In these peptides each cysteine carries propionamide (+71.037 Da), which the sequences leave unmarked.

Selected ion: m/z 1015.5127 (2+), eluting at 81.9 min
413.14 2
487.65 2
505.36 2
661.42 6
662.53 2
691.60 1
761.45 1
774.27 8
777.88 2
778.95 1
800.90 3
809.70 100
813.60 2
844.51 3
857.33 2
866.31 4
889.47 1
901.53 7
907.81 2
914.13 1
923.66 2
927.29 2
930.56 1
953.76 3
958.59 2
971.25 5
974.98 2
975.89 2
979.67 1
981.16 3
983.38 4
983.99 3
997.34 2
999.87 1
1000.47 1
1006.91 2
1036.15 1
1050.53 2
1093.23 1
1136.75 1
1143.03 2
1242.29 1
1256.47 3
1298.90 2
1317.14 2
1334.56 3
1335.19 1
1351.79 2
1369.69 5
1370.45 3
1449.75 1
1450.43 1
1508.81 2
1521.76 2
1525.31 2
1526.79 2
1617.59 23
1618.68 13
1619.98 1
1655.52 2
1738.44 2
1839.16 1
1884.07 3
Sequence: IDAIPADQM[Oxidation]GLDIGVETQK
P(correct): 99%
Alternatives: n/a
Molecular formula: C86H144N22O32S
Calculated mass: 2029.0038 Da
Error: +3.5 ppm
Backbone bonds with an ion: 7 of 18
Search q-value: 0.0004
Protein: Phosphoglycerate kinase (pgk, A0A4V1GMC8)
Residues: 285-303
Precursor neutral mass: 2029.011 Da
Residues whose order the peaks leave open: I1-D2, A3-I4, P5-D7, Q8-M9, G10-D12, G14-V15, E16-K19
Fragment annotation:
505.36  y4
661.42  y6
774.27  y7
1334.56  y12
1617.59  y15
809.70  y15^2+
901.53  y17^2+
413.14  b4
971.25  b9
1256.47  b12
1369.69  b13
662.53  y6 iso1
1618.68  y15 iso1

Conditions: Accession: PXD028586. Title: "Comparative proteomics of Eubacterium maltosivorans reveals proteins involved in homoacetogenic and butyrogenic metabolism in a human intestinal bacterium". The sample material stems from Eubacterium maltosivorans. Sample details: material: cells; time: late exponential phase. The protease used was trypsin. Data were collected with CID fragmentation on LTQ Orbitrap. The fragment scans are low resolution (about ±0.5 m/z).